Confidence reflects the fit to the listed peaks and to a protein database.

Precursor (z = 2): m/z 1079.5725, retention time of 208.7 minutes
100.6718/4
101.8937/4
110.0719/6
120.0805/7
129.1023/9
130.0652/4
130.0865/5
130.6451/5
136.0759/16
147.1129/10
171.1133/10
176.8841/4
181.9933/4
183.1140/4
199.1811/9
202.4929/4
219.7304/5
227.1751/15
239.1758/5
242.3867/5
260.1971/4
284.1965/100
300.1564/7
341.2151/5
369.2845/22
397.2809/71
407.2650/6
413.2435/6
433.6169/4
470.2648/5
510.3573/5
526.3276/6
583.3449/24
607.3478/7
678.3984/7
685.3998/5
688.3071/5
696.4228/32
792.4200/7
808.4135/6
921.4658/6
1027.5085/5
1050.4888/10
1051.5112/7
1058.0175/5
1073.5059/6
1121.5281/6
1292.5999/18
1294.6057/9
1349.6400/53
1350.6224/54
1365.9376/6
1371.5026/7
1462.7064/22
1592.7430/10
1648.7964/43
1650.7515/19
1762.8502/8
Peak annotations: 147.1129 (y1+ +K), 260.1971 (y2+ +L), 407.2650 (y3+ +F), 607.3478 (y5+ +AE), 792.4200 (y7+ +NA), 921.4658 (y8+ +E), 1121.5281 (y10+ +AE), 1292.5999 (y12+ +GN), 1349.6400 (y13+ +G), 1462.7064 (y14+ +I), 1648.7964 (y16+ +GE), 171.1133 (b2+ +GI), 284.1965 (b3+ +I), 397.2809 (b4+ +L), 510.3573 (b5+ +I), 696.4228 (b7+ +GE), 129.1023 (y1-H2O+), 130.0865 (y1-NH3+), 369.2845 (a4+), 199.1811 (II-CO internal), 227.1751 (II internal), 300.1564 (IGE internal), 120.0805 (imm. F)
Possible peptides:
- GIILIGEIGGNAEENAAEFLK [99%]
PTMs: none | Calculated mass: 2157.1317 Da | Error: -0.6 ppm | Share of listed intensity explained: 62% | Neutral mass: 2157.130 Da | Order not shown by the fragments: G1-I2, G6-E7, G10-N11, A12-E13, N15-A16, A17-E18

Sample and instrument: organism=Homo sapiens. Sample conditions: method: Q Exactive, LC-MS/MS. The fragmentation method was HCD.